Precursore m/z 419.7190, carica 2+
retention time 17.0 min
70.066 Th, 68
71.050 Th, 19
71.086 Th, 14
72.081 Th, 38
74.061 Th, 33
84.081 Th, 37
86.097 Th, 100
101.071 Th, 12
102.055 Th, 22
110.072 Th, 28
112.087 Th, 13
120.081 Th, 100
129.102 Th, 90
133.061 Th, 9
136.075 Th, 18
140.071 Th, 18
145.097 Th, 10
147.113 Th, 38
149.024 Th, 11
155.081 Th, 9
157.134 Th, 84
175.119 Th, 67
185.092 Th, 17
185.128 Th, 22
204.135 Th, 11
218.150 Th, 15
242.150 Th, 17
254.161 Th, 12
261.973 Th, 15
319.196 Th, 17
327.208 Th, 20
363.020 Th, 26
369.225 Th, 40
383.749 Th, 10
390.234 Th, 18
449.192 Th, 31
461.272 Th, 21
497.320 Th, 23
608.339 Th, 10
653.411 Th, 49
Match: ETFAATAK
Conf.: 0.99
Other contenders: n/a
Modifications: none
Monoisotopic mass: 837.4232 Da
Organism: Canis lupus
Marked peaks: 120.081 imm F; 129.102 y1-H2O; 147.113 y1; 84.081 imm K-NH3; 74.061 imm T; 102.055 a1; 461.272 y5; 390.234 y4; 319.196 y3; 218.150 y2; 608.339 y6
Probably co-isolated: AIGVKPPR (2+, m/z 419.27): 175.119 y1; 185.128 b2; 242.150 b3; 369.225 y3; 497.320 y4; 653.411 y6

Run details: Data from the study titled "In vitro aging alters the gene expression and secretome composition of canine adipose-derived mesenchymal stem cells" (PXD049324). The analysed material came from Canis lupus familiaris. Sample details: strain: adipose-derived mesenchymal stem cells; material: secretome (conditioned culture medium); health: healthy donor; medium: serum-free DMEM low glucose, 48 h; extract: TCA/deoxycholate protein precipitation, trypsin digest. The enzyme used for digestion was trypsin. Recorded on Q Exactive Plus.